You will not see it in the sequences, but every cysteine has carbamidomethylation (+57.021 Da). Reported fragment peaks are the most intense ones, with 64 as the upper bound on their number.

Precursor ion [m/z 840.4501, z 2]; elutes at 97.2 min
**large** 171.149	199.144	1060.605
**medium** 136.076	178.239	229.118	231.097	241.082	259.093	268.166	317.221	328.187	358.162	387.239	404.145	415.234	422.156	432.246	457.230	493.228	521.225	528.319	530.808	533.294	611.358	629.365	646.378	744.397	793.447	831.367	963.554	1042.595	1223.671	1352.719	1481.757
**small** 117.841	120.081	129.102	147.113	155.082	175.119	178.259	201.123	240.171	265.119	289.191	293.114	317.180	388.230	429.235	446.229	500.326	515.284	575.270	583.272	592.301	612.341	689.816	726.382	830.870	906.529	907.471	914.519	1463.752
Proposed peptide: VVEEYPGLFLTDGLK
Assignment confidence: 99%
Other contenders: -
PTMs: none
Formula: C79H122N16O24
Theoretical neutral mass: 1678.8818 Da
Matched intensity: 83%
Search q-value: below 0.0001
Protein: AAA+ ATPase domain-containing protein (Moth_0638, Q2RKS3)
Residues: 936-950
Organism: Moorella thermoacetica
Measured neutral mass: 1678.886 Da
Residues whose order the peaks leave open: G13-L14
Annotated peaks: y10 at 1060.605 | a2 at 171.149 | b2 at 199.144 | y5 at 533.294 | int. EE at 259.093 | y7 at 793.447 | y4 at 432.246 | y10-H2O at 1042.595 | b3 at 328.187 | y6 at 646.378 | y9 at 963.554 | b4 at 457.230 | y11 at 1223.671 | imm. Y at 136.076 | int. VE at 229.118 | int. VEE at 358.162 | int. EEY at 422.156 | y10++ at 530.808 | y3 at 317.221 | int. PGLF at 415.234 | y13 at 1481.757 | int. PGL at 268.166 | int. VEEY at 521.225 | int. PGLFL at 528.319 | y12 at 1352.719 | int. PGLFLT at 629.365 | int. EE-H2O at 241.082 | int. EEY-H2O at 404.145 | int. EE-CO at 231.097 | a4 at 429.235 | y8 at 906.529 | int. PG at 155.082 | int. VE-CO at 201.123 | y11++ at 612.341 | y5-H2O at 515.284 | y13-H2O at 1463.752 | imm. F at 120.081 | y1 at 147.113 | int. EY at 293.114 | y1-H2O at 129.102 | int. EY-CO at 265.119

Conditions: Organism(s): Moorella thermoacetica ATCC 39073. Proteins extracted with 1% SDS and 8 M urea, sonicated, trypsin digested, C18 spin column cleanup; EASY-nano-LC 1200 coupled to Orbitrap Fusion Lumos, DDA, label-free. Proteolysis was carried out with trypsin. The peptide ions were fragmented by HCD; the mass spectrometer was Orbitrap Fusion Lumos.